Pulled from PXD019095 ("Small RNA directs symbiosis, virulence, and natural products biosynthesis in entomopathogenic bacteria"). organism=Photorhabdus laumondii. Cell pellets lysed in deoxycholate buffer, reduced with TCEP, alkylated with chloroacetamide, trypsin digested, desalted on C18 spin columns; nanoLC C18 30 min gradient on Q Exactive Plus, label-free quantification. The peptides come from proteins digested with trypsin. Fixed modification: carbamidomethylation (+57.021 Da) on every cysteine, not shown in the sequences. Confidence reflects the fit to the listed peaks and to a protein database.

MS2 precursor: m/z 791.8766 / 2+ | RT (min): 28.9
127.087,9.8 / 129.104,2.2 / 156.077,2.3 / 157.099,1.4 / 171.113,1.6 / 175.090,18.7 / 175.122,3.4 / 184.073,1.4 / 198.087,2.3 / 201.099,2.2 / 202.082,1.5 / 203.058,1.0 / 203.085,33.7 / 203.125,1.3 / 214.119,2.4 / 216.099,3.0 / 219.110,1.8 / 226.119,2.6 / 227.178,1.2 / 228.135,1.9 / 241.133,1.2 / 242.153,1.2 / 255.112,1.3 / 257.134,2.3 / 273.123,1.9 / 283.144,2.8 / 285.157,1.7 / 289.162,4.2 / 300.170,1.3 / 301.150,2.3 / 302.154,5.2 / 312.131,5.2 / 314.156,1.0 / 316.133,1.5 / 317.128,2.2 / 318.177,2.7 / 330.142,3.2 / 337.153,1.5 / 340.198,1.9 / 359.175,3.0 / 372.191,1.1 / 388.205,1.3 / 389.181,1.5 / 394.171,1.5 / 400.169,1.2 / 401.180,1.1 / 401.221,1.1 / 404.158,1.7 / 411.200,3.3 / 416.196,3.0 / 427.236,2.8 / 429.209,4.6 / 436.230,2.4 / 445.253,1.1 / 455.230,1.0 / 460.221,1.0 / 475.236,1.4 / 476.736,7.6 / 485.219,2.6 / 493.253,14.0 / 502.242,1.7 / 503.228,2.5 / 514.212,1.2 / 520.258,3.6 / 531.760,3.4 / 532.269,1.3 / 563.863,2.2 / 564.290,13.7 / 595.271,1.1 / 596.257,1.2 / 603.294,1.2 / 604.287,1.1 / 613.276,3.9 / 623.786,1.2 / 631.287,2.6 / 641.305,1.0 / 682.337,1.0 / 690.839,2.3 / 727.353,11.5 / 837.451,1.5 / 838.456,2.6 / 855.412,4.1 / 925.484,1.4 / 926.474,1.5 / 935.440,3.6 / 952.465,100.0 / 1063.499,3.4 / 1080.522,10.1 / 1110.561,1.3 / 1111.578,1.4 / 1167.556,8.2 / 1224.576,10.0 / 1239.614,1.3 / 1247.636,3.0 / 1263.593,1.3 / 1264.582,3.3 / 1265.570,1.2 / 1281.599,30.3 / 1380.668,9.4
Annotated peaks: int(VG-CO) at 129.104; int(VG) at 157.099; a2 at 175.090; y1 at 175.122; int(GGS-H2O) at 184.073; int(SQ-H2O) at 198.087; int(GGS) at 202.082; b2 at 203.085; int(VGG) at 214.119; int(SQ) at 216.099; int(QP) at 226.119; int(GSQ-H2O) at 255.112; int(GSQ) at 273.123; y2 at 289.162; int(VGGS) at 301.150; b3 at 302.154; int(GGSQ) at 330.142; b4 at 359.175; a5 at 388.205; int(PQY) at 389.181; b5 at 416.196; y3 at 436.230; int(PQYA) at 460.221; y4-H2O at 475.236; y8++ at 476.736; b6-H2O at 485.219; y4 at 493.253; b6 at 503.228; y5 at 564.290; a7 at 603.294; b7-H2O at 613.276; b7 at 631.287; y12++ at 641.305; y13++ at 690.839; y6 at 727.353; y7 at 855.412; y8-NH3 at 935.440; y8 at 952.465; y9-NH3 at 1063.499; y9 at 1080.522; y10 at 1167.556; y11 at 1224.576; y12-H2O at 1263.593; y12-NH3 at 1264.582; y12-NH3 iso1 at 1265.570; y12 at 1281.599; y13 at 1380.668
Interpretation: AMVGGSQPQYAGFNR
Match confidence: 0.99
Cleavages seen: 13 of 14
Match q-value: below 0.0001
Protein: Penicillin-binding protein 1B (mrcB, A0A6L9JU33)
Species: Photorhabdus laumondii
Observed mass: 1581.739 Da
Residues whose order the peaks leave open: A1-M2